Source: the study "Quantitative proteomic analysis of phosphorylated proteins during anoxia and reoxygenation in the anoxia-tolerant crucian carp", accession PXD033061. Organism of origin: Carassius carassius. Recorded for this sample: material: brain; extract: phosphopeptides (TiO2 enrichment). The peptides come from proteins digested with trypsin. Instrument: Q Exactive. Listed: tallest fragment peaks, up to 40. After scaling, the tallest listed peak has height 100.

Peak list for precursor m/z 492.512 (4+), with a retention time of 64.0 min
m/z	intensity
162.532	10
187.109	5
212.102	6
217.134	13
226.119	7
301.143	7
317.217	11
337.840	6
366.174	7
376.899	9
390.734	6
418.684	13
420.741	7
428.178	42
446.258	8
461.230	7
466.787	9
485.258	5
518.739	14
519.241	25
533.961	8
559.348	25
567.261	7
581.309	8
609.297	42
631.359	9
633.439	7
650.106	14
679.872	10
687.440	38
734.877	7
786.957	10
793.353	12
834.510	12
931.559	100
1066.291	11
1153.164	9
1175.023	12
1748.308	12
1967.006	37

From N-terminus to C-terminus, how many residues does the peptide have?
17 residues in total.

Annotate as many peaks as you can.
y2-NH3 at 187.11, PN internal at 212.10, b2-H2O at 226.12, y3 at 317.22, PNTD internal at 428.18, y4 at 446.26, b8(2+) at 461.23, b9(2+) at 518.74, y5 at 559.35, b10(2+) at 567.26, a5 at 581.31, b5 at 609.30, y12(2+) at 679.87, y6 at 687.44, y7 at 834.51, y8 at 931.56

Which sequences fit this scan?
{"DKDIHPNTDPFKIELGK": "secure"}